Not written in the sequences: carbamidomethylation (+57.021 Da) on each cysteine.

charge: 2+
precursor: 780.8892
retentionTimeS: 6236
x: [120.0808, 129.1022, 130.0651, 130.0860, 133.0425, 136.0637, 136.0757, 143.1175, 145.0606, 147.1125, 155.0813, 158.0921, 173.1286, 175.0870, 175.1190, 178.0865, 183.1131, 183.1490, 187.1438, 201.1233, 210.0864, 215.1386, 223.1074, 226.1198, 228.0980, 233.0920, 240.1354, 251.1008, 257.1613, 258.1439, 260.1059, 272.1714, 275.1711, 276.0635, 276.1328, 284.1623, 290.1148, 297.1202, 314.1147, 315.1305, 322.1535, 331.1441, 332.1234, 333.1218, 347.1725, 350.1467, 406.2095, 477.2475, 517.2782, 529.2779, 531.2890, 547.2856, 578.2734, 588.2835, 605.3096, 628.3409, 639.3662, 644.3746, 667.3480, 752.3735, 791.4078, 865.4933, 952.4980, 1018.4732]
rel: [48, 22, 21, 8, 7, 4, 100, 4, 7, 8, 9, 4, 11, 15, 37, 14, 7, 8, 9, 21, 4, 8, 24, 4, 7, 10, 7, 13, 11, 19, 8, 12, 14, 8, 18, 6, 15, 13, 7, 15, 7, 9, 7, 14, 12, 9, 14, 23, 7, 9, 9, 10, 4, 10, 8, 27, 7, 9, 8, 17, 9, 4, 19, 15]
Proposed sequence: YSGSTISLFQAMQK
Reliability: 99%
Could also be: none close
Modifications: none
Formula: C69H109N17O22S
Theoretical neutral mass: 1559.7654 Da
Precursor mass error: -1.0 ppm
Backbone bonds with an ion: 8 of 13
Precursor neutral mass: 1559.764 Da
Stretches of unproven order: Y1-S2, G3-I6, S7-L8
Fragment annotation:
- 136.0757: imm Y
- 120.0808: imm F
- 223.1074: a2
- 477.2475: y4
- 129.1022: y1-H2O
- 201.1233: IS internal
- 258.1439: y2-NH3
- 952.4980: y8
- 276.1328: FQ internal
- 752.3735: y6
- 290.1148: b3-H2O
- 406.2095: y3
- 275.1711: y2
- 251.1008: b2
- 347.1725: FQA internal
- 257.1613: y2-H2O
- 173.1286: IS-CO internal
- 588.2835: y5-NH3
- 233.0920: b2-H2O
- 187.1438: TI-CO internal
- 331.1441: QAM internal
- 147.1125: y1
- 130.0860: y1-NH3
- 260.1059: MQ internal
- 215.1386: TI internal
- 605.3096: y5
- 145.0606: SG internal
- 183.1131: IS-H2O internal

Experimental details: Source species: Homo sapiens. Quiescent primary human fibroblasts were switched to isotopically labeled amino acid medium to check that the precursor amino acid pool is fully labeled before the first time point of a protein turnover study. Wild-type cells were collected at several times after the switch to follow the isotopic labeling of peptides. Experimental condition: strain: primary fibroblasts; material: cell pellet; genotype: wild type; time: 0 days of labeling; growth state: confluent quiescent. The peptide ions were fragmented by HCD.